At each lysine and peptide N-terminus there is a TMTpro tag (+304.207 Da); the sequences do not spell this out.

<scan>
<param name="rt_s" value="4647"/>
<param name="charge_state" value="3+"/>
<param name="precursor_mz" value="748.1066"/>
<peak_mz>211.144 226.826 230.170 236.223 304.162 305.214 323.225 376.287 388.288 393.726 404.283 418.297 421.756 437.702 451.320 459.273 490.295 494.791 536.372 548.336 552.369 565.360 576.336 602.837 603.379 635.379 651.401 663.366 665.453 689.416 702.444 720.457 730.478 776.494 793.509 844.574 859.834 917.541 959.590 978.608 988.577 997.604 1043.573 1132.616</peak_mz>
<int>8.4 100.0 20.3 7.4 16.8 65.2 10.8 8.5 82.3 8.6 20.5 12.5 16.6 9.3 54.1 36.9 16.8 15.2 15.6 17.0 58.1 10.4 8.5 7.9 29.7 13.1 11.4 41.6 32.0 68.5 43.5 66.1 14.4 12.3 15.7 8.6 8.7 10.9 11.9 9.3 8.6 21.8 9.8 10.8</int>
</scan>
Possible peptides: {"NAIVTGGASGIGFQITK": 0.99}
Elemental formula: C88[13C]14H170N22[15N]4O29 | Calculated mass: 2241.2978 Da | Mass error: +0.1 ppm | Backbone bonds with an ion: 10 of 16 | Residues the ladder does not order: N1-A2, T5-G7, S9-I11, G12-F13
Ions assigned:
305.214	tag ion
451.320	y(1)
490.295	b(2)
552.369	y(2)
603.379	b(3)
665.453	y(3)
702.444	b(4)
793.509	y(4)
917.541	b(7)
988.577	b(8)
997.604	y(6)

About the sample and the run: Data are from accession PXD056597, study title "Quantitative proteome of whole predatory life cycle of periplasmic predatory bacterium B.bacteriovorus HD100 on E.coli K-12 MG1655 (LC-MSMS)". Derived from Bdellovibrio bacteriovorus HD100. Cell pellets boiled in SDS/DTT, SP3 cleanup, trypsin digestion, TMTpro 18-plex labelling with pooled reference, high-pH reversed-phase prefractionation into 9 pools, nano-LC C18 DDA on Orbitrap with HCD. Recorded for this sample: strain: HD100 and K-12 MG1655; material: cell pellet; genotype: wild type; medium: Ca/HEPES buffer. Proteins were cut into peptides with trypsin. Data acquired on Orbitrap Fusion Lumos.